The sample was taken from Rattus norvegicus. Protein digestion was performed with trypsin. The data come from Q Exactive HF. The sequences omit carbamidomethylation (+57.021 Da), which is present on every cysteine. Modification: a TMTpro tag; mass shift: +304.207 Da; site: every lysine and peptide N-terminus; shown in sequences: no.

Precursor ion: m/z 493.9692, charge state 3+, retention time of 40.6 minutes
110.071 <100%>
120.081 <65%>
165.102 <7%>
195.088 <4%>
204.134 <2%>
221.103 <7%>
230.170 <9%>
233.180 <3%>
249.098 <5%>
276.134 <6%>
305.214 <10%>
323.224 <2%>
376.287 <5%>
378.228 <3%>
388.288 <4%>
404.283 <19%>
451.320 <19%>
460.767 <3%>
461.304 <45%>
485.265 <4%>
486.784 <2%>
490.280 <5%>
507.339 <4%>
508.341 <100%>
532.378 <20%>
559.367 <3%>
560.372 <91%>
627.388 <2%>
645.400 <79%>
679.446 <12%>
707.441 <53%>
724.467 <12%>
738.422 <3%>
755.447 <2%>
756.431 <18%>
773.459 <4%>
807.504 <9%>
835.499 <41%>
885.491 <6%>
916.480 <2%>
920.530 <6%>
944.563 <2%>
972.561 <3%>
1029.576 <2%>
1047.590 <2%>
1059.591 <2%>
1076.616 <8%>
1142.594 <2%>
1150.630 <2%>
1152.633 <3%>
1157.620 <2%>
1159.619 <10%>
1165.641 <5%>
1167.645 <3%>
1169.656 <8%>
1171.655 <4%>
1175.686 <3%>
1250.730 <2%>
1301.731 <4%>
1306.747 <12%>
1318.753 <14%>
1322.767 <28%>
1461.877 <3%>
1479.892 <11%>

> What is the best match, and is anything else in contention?
VGVFQHGK (confidence 99%)

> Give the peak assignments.
imm. H: 110.071
y2: 508.341
b3: 560.372
y3: 645.400
imm. F: 120.081
b4: 707.441
b2: 461.304
b5: 835.499
a3: 532.378
y1: 451.320
b1: 404.283
y4-NH3: 756.431
a4: 679.446
parent: 1479.892
intact tag: 305.214
a5: 807.504
y7: 1076.616
y5: 920.530
int(FQ): 276.134
a1: 376.287
int(HG): 195.088
y4: 773.459
y5^2: 460.767
b6: 972.561
y7-NH3: 1059.591
b7: 1029.576
a6: 944.563
y3-H2O: 627.388
y4-H2O: 755.447
b6^2: 486.784

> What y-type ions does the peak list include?
y1, y2, y3, y4, y5 and y7.